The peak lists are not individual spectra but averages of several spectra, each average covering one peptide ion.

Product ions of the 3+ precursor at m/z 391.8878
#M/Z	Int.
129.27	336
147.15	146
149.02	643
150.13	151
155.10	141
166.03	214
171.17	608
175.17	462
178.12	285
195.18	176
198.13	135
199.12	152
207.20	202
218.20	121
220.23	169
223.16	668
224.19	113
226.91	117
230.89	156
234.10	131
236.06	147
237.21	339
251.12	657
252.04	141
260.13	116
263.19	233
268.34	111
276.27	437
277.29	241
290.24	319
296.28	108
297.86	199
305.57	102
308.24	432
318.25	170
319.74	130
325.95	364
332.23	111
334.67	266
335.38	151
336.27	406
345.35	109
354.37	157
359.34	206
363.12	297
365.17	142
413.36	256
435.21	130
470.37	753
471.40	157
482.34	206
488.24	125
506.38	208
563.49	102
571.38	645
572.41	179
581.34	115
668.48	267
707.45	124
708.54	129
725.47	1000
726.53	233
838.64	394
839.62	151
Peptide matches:
1. VVHLGPTGHTR (secure)
Modifications: none; Chemical formula: C51H84N18O14; Monoisotopic mass: 1172.6414 Da; Bonds covered: 8 of 10
Peak annotations:
- 171.17: a2
- 175.17: y1
- 207.20: y3++
- 276.27: y2
- 308.24: a3
- 318.25: b3-H2O
- 325.95: y9+++ or y6-H2O++
- 336.27: b3
- 413.36: y3
- 470.37: y4
- 471.40: y4 isotope
- 506.38: b5
- 571.38: y5
- 572.41: y5 isotope
- 668.48: y6
- 725.47: y7
- 726.53: y7 isotope
- 838.64: y8
- 839.62: y8 isotope

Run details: Sample species: Zea mays. Precursor fragmentation: HCD. Fragment m/z values are accurate only to about 0.5.